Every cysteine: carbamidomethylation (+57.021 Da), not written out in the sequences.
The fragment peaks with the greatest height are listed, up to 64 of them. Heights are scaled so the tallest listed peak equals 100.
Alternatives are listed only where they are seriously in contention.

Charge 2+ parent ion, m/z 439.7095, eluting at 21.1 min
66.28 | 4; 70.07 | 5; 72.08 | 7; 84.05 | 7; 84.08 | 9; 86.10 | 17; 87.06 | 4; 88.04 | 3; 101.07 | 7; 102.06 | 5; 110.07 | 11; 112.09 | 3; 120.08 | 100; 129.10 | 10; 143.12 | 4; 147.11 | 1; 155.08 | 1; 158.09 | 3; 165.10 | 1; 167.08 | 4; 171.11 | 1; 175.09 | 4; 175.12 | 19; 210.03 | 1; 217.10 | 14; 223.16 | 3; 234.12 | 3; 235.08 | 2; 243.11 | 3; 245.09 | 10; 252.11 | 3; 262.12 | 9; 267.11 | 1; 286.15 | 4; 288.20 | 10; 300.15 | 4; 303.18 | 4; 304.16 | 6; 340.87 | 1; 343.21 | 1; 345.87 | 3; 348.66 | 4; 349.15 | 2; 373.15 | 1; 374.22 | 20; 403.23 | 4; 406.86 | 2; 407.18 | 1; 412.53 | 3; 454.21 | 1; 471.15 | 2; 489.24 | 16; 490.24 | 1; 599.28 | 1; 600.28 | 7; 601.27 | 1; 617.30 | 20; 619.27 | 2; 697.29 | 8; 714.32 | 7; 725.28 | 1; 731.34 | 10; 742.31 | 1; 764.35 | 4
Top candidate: FNQDAQR
Probability: 99%
Runners-up: none in contention
PTMs: none
Molecular formula: C36H55N13O13
Mass error: +0.2 ppm
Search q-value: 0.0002
Source protein: SANT and BTB domain regulator of class switch recombination (Sanbr, Q68FF0)
What each peak is: 84.05 = Q-NH3 immonium | 87.06 = N immonium | 88.04 = D immonium | 101.07 = Q immonium | 112.09 = R-NH3 immonium | 120.08 = F immonium | 158.09 = y1-NH3 | 175.12 = y1 | 234.12 = a2 | 243.11 = int(NQ) | 245.09 = b2-NH3 | 262.12 = b2 | 286.15 = y2-NH3 | 300.15 = y5-H2O^2 | 303.18 = y2 | 373.15 = b3-NH3 | 374.22 = y3 | 489.24 = y4 | 599.28 = y5-H2O | 600.28 = y5-NH3 | 617.30 = y5 | 714.32 = y6-NH3 | 731.34 = y6

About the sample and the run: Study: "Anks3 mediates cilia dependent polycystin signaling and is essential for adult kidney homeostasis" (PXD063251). The biological material was derived from Mus musculus. The proteins were cleaved with trypsin. The measurements were made on Q Exactive Plus.